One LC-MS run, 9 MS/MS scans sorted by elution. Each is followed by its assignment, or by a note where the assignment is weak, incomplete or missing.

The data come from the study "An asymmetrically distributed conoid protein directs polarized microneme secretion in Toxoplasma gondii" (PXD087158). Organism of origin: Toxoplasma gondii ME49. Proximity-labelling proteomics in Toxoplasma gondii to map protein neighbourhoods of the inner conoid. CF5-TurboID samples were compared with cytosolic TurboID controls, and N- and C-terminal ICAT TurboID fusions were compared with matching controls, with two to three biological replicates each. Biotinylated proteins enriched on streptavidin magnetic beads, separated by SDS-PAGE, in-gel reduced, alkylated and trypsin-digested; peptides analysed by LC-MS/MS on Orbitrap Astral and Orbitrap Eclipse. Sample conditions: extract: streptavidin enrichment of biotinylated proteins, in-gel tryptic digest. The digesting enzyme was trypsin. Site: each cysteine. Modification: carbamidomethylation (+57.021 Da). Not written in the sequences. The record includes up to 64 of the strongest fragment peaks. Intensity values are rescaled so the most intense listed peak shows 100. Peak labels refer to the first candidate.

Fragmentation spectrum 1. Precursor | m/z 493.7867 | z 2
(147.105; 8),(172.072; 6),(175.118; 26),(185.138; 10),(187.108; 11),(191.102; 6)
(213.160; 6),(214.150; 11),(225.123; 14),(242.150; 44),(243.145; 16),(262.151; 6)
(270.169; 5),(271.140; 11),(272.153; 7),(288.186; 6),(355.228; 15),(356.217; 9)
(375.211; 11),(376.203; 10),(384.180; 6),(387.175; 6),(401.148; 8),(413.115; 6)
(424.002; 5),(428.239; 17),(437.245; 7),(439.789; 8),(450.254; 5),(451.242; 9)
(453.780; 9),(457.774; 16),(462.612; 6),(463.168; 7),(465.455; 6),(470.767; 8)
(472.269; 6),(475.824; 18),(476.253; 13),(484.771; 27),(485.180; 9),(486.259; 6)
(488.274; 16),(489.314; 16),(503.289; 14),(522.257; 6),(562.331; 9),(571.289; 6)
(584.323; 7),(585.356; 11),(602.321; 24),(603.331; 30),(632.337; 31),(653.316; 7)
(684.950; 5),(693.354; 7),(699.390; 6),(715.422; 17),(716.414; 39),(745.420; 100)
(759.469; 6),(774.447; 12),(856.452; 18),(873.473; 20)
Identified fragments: {"175.118": "y1", "262.151": "y2", "503.289": "y4", "632.337": "y5", "745.420": "y6", "873.473": "y7", "437.245": "y7++", "242.150": "b2", "355.228": "b3", "486.259": "y4-NH3", "243.145": "y4-H2O++", "856.452": "y7-NH3", "428.239": "y7-H2O++", "225.123": "b2-NH3", "484.771": "precursor-H2O++"}
Putative peptide: LQLEQLSR - strong
Mods: none
Error: +3.2 ppm
Species: Toxoplasma gondii

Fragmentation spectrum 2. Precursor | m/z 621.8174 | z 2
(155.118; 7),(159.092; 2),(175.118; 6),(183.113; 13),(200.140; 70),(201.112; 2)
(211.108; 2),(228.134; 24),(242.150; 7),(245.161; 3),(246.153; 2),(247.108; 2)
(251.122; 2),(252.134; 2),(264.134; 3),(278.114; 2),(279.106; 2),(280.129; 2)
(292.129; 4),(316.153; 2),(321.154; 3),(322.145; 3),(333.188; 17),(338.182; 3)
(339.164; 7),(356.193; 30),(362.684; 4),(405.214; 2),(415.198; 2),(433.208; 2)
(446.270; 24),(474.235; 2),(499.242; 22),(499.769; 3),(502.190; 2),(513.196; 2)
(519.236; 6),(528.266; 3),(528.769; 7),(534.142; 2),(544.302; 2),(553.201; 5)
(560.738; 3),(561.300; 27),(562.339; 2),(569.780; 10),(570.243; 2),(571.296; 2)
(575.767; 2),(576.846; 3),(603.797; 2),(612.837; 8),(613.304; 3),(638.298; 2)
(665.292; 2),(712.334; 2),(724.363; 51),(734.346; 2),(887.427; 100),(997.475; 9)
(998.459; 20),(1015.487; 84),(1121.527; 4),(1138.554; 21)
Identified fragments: -
Putative peptide: no peptide assigned
Seems to contain ions of: NLQYYDISAR (2+), giving y1 175.118, b2 228.134, y3 333.188, b3 356.193, y4 446.270, y5 561.300, y6 724.363, y7 887.427, y8 1015.487

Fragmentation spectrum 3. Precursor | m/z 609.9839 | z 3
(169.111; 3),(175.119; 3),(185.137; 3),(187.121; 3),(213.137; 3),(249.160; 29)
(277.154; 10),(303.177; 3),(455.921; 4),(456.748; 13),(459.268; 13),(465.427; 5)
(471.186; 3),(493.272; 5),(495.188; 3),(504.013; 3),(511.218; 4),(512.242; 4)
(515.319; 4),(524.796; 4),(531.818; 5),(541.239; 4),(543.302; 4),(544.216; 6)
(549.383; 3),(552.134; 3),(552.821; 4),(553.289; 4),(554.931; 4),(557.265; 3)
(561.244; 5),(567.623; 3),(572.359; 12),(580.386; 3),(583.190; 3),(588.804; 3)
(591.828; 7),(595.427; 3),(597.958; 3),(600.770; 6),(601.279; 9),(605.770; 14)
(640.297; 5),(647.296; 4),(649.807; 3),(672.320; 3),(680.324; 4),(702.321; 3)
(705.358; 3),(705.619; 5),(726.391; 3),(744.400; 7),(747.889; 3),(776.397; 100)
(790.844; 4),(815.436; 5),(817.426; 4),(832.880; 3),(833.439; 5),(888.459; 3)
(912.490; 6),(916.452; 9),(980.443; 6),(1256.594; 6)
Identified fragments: -
Putative peptide: unidentified

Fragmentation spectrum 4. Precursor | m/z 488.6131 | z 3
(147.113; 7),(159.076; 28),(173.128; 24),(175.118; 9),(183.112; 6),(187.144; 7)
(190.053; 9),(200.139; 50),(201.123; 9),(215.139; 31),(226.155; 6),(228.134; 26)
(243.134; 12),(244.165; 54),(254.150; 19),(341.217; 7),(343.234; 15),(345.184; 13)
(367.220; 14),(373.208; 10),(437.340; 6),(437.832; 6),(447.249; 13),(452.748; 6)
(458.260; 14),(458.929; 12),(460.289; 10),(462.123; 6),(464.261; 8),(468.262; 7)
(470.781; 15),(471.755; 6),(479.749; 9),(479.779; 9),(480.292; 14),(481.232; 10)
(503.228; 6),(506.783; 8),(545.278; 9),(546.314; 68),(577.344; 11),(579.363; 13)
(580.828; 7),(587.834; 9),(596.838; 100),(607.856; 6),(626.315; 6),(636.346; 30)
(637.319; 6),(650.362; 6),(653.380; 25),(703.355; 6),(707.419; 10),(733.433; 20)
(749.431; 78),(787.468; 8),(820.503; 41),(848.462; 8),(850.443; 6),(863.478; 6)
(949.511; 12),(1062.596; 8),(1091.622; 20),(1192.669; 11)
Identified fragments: -
Putative peptide: unassigned

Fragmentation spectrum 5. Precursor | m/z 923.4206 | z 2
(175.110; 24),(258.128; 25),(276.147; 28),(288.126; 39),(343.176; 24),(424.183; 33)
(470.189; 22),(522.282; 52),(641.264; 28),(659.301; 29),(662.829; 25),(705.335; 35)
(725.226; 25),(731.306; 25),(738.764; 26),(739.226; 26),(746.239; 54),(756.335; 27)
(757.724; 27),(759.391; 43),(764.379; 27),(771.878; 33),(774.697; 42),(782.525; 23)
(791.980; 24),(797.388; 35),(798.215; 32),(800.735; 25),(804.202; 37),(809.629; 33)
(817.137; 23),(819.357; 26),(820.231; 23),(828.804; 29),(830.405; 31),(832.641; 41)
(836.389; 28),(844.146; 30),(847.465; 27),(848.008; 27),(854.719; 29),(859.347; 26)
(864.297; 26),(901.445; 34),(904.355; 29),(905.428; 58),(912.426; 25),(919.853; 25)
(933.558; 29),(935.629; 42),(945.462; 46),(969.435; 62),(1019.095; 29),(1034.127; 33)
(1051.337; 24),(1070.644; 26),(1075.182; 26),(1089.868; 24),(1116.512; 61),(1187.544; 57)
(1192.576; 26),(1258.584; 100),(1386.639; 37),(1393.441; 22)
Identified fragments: {"945.462": "y7"}
Putative peptide: SPPSCGSDLTQRPCQR - weak

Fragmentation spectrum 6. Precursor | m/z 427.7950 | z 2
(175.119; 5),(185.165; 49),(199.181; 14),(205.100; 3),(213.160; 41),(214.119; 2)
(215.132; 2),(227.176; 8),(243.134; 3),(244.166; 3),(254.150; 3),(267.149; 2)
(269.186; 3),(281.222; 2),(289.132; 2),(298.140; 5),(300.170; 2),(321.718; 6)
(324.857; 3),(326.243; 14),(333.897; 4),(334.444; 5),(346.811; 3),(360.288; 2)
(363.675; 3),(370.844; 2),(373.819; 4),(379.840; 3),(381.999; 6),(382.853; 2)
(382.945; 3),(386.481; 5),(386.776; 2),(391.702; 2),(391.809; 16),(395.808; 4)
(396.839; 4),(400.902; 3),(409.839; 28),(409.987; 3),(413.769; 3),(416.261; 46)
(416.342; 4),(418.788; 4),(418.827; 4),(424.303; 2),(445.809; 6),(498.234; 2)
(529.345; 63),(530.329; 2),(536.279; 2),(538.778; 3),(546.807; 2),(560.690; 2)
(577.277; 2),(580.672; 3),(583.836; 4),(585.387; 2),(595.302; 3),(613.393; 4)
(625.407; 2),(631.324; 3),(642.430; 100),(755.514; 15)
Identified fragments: {"175.119": "y1", "416.261": "y4", "529.345": "y5", "642.430": "y6", "321.718": "y6++", "755.514": "y7", "213.160": "b2", "326.243": "b3", "625.407": "y6-NH3", "185.165": "a2", "418.788": "precursor-H2O++", "199.181": "int(LI-CO)", "227.176": "int(LI)"}
Putative peptide: VLILGLAR - strong
Mods: none
Error: +0.6 ppm
Species: Toxoplasma gondii

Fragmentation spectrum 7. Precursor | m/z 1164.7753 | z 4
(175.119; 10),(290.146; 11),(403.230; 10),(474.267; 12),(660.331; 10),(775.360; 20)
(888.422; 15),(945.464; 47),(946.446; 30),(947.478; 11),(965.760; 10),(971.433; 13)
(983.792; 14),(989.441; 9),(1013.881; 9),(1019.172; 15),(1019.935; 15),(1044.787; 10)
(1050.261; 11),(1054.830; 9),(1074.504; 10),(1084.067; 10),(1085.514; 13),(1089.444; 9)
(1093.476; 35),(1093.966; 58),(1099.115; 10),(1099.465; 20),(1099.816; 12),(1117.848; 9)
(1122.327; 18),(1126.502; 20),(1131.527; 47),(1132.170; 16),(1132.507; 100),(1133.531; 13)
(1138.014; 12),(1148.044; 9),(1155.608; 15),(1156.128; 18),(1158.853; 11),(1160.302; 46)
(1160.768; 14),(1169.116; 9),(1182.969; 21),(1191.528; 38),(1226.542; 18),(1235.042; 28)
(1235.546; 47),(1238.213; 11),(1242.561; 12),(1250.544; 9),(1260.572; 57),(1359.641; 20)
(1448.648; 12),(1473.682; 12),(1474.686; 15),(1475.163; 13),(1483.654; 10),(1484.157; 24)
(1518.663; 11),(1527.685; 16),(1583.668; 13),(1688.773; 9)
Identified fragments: -
Putative peptide: no peptide assigned

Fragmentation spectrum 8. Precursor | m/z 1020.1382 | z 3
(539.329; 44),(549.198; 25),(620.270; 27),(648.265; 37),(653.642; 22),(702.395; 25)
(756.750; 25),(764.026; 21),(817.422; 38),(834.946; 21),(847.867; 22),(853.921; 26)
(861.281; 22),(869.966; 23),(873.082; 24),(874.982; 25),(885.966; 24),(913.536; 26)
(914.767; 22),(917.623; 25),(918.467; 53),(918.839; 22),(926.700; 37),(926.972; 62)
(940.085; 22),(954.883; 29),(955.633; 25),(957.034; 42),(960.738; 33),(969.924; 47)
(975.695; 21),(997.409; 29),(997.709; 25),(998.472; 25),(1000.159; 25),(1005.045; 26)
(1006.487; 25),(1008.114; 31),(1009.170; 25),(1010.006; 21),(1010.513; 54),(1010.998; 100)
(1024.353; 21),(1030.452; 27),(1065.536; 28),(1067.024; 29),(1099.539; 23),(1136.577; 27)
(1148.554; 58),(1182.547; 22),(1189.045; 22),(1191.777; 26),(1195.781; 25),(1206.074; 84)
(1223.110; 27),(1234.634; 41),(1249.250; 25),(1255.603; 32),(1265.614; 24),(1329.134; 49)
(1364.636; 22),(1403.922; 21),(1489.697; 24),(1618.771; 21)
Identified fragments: {"1255.603": "y22++", "1329.134": "y23++", "1099.539": "y9-H2O", "1182.547": "y21-NH3++"}
Putative peptide: QLCM[+15.9949]EHGIDQEGLLVDSKQHAYAEDR - weak

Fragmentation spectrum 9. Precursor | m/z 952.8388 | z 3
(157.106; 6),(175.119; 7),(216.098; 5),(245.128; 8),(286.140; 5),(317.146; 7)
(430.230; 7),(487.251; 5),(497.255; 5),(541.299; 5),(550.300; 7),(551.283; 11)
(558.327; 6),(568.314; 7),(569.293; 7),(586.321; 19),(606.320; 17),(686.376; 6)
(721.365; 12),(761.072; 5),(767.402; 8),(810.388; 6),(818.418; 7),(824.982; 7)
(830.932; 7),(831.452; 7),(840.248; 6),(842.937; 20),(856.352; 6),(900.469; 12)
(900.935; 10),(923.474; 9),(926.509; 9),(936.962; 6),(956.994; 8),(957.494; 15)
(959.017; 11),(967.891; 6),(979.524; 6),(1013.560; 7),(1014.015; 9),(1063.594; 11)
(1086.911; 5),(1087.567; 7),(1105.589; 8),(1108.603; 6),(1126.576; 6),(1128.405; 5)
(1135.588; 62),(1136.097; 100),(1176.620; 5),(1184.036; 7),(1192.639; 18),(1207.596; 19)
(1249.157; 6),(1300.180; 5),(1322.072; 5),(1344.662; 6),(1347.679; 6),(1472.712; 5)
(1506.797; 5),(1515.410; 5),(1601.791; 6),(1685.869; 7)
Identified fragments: -
Putative peptide: no peptide assigned